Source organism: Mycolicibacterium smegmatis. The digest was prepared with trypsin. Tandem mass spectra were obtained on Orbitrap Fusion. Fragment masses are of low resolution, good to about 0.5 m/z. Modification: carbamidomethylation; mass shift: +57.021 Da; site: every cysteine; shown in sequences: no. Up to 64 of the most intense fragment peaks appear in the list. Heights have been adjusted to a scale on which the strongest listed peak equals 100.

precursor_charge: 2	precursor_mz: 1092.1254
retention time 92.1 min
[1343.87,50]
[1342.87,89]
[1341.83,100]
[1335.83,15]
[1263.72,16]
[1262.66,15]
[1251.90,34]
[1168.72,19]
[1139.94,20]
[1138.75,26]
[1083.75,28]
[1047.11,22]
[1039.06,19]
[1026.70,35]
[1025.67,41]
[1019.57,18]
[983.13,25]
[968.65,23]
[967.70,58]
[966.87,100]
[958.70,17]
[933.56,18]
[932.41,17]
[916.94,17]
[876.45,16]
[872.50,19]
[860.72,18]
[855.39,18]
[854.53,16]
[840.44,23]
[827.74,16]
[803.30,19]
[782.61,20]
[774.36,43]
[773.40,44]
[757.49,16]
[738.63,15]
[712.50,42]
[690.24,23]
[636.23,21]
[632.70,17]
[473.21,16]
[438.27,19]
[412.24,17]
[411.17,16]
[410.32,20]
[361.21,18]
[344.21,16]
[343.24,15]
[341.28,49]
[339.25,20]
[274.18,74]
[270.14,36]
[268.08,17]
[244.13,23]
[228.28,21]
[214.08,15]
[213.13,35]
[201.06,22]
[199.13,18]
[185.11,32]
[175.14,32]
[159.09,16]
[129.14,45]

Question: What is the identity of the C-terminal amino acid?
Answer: R, arginine.

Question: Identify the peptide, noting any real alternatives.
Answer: AFKEDVLEILGKQPLIDVR, very high, 99%

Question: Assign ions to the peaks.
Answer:
175.14: y1
274.18: y2
712.50: y6
840.44: y7
968.65: y8
1025.67: y9
1138.75: y10
1251.90: y11
854.53: y15++
983.13: y17++
932.41: b8
738.63: y13-H2O++
201.06: b2-H2O
1139.94: y10 isotope

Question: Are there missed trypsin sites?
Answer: The chain stayed uncut after K3 and K12, which makes 2.